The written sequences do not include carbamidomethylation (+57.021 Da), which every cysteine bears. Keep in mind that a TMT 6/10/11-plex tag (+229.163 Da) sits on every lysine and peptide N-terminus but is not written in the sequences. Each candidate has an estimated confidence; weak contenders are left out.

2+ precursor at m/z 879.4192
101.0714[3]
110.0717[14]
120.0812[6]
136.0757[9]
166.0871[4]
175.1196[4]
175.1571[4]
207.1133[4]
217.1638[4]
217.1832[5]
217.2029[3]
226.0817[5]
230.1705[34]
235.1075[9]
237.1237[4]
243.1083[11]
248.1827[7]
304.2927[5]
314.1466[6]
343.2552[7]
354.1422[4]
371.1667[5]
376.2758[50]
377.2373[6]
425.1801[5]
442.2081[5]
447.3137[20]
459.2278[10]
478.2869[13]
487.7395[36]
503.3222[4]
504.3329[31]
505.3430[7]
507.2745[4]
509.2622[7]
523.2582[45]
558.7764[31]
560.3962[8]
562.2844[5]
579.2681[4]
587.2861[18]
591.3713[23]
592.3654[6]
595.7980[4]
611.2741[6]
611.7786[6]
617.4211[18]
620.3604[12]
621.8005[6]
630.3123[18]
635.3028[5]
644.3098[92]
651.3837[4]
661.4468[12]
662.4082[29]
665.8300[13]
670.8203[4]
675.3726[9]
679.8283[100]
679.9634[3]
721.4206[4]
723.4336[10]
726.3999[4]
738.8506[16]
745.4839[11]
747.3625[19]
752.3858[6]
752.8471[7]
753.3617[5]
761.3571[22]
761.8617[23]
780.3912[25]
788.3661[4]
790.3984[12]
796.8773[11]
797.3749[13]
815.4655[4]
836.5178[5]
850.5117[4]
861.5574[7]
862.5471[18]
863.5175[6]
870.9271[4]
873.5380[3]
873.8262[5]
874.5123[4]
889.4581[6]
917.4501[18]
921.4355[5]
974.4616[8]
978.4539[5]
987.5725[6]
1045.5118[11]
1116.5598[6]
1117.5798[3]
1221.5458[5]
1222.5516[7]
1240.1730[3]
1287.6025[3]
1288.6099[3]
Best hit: GYGLCHGAAGNAYAF, 99%
PTMs: only the fixed ones; Formula: C76[13C]4H113N20[15N]O22S; Monoisotopic mass: 1756.8194 Da; Intensity explained: 52%; Backbone bonds with an ion: 12 of 14; Source protein: Glutathione S-transferase LANCL1 (Lancl1, Q9QX69); Peptide ends: one end was not made by the enzyme
Assignments: 110.0717 = H immonium, 120.0812 = F immonium, 136.0757 = Y immonium, 166.0871 = y_1, 207.1133 = AY-CO internal, 230.1705 = tag ion, 235.1075 = AY internal, 237.1237 = y_2, 243.1083 = AGN internal, 314.1466 = AAGN internal, 487.7395 = b_7++, 507.2745 = b_3, 523.2582 = b_8++, 558.7764 = b_9++, 587.2861 = b_10++, 592.3654 = a_4, 620.3604 = b_4, 635.3028 = b_11-H2O++, 644.3098 = b_11++, 670.8203 = b_12-H2O++, 679.8283 = b_12++, 752.8471 = b_13-NH3++, 761.3571 = b_13++, 761.8617 = b_13++ M+1, 780.3912 = b_5, 788.3661 = b_14-NH3++, 796.8773 = b_14++, 797.3749 = b_14++ M+1, 889.4581 = a_6, 917.4501 = b_6, 974.4616 = b_7, 978.4539 = y_10, 1045.5118 = b_8, 1287.6025 = b_11, 1288.6099 = b_11 M+1

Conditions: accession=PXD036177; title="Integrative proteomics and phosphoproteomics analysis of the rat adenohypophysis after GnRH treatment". Biological source: Rattus norvegicus. The sample: material: adenohypophysis; multiplexed conditions: negative control and GnRH (gonadorelin) treated. Protease for the digest: trypsin. How were the spectra acquired? On Q Exactive HF, using HCD.